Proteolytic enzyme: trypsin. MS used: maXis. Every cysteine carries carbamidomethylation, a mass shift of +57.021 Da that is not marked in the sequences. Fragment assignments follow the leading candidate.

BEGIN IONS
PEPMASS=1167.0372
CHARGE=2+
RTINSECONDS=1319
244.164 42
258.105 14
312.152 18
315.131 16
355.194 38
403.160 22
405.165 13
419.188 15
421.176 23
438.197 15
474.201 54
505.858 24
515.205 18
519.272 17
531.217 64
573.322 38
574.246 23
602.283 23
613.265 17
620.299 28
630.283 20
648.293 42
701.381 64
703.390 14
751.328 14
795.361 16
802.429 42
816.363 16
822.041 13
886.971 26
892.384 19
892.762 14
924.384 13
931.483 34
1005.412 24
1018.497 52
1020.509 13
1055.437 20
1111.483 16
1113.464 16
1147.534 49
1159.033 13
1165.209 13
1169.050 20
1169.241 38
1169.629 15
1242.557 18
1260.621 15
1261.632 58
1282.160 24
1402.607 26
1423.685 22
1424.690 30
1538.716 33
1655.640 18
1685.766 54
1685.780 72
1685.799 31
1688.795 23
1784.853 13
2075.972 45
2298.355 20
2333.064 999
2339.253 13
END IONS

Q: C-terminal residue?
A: K = lysine.

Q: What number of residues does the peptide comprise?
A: Its length is 21 residues.

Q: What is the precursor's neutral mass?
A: 2332.060 Da, obtained as 2 × (m/z − 1.00728).

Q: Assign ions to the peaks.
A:
244.164 y_2
258.105 b_2
355.194 y_3-H2O
403.160 b_3-H2O
419.188 internal GVFD
421.176 b_3
474.201 b_4-H2O
531.217 b_5-H2O
573.322 y_5
620.299 a_6
630.283 b_6-H2O
648.293 b_6
701.381 y_7
795.361 b_7
802.429 y_8
892.384 b_8-H2O
931.483 y_9
1018.497 y_10
1055.437 b_9-H2O
1147.534 y_11
1260.621 y_12
1402.607 b_12
1423.685 y_13
1424.690 y_13 isotope
1538.716 y_14
1685.799 y_15
1784.853 y_16
2075.972 y_19
2333.064 prec

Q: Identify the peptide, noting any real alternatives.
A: EQYAGVFDYLESETGASIEPK
Chance of being right: 99%
Also possible: -

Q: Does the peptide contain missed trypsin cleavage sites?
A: None were missed.

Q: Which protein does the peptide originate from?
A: ABC-type transport system periplasmic substrate-binding protein (Probable substratephosphate/phosphonate) (hpb, Q9HNI7), residues 52 to 72.